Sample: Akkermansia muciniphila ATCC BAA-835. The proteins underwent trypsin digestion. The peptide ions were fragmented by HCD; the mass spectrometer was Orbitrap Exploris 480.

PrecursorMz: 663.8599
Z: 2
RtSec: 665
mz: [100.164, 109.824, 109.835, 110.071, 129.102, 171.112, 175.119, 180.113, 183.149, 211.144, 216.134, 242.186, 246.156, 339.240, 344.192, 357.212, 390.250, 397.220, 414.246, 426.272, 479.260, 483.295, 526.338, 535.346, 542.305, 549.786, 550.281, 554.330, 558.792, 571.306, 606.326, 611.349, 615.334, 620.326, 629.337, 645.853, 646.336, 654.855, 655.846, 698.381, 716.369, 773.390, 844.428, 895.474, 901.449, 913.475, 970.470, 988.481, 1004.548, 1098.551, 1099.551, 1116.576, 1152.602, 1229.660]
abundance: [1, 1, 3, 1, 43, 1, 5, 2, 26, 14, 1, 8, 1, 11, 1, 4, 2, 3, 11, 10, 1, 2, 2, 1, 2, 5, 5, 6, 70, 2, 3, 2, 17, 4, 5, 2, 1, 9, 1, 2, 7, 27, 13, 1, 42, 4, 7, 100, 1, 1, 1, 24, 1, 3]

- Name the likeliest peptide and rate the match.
  PLKSGAGSSQPAAR - firm, 99%

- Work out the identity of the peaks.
  y1 at 175.119; a2 at 183.149; b2 at 211.144; int. KS at 216.134; int. LK at 242.186; y2 at 246.156; b3 at 339.240; int. KSGA at 344.192; y4-NH3 at 397.220; y4 at 414.246; b4 at 426.272; b5 at 483.295; a6 at 526.338; y5 at 542.305; y12-H2O²⁺ at 549.786; y12-NH3²⁺ at 550.281; b6 at 554.330; y12²⁺ at 558.792; y13-H2O²⁺ at 606.326; b7 at 611.349; y13²⁺ at 615.334; y6 at 629.337; precursor-H2O²⁺ at 654.855; b8 at 698.381; y7 at 716.369; y8 at 773.390; y9 at 844.428; y10 at 901.449; b10 at 913.475; y11-H2O at 970.470; y11 at 988.481; y12-NH3 at 1099.551; y12 at 1116.576; b13 at 1152.602; y13 at 1229.660

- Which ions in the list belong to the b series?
  b2, b3, b4, b5, b6, b7, b8, b10 and b13.

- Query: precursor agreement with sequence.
  The deviation from the calculated m/z of 663.8599 is +0.1 ppm.